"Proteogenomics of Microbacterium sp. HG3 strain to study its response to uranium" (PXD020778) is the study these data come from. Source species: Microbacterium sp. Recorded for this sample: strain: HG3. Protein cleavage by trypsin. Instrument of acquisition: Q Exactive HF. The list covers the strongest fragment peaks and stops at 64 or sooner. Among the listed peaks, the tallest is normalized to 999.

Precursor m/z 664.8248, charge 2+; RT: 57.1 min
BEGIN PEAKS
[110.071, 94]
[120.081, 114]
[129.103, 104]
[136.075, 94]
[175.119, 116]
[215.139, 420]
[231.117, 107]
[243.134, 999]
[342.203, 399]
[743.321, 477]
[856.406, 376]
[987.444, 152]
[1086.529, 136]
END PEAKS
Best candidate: LEVMLGYSDSSK (prob. 90%)
Molecular formula: C57H93N13O21S
Monoisotopic mass: 1327.6330 Da
Error: +1.6 ppm
Matched intensity: 87%
Bonds covered: 4 of 11
Residues the ladder does not order: L1-E2, G6-K12
Peak labels:
BEGIN PEAKS
[110.071, 94] ?
[120.081, 114] ?
[129.103, 104] y1-H2O
[136.075, 94] Imm-Y
[175.119, 116] ?
[215.139, 420] a2
[231.117, 107] int VM
[243.134, 999] b2
[342.203, 399] b3
[743.321, 477] y7
[856.406, 376] y8
[987.444, 152] y9
[1086.529, 136] ?
END PEAKS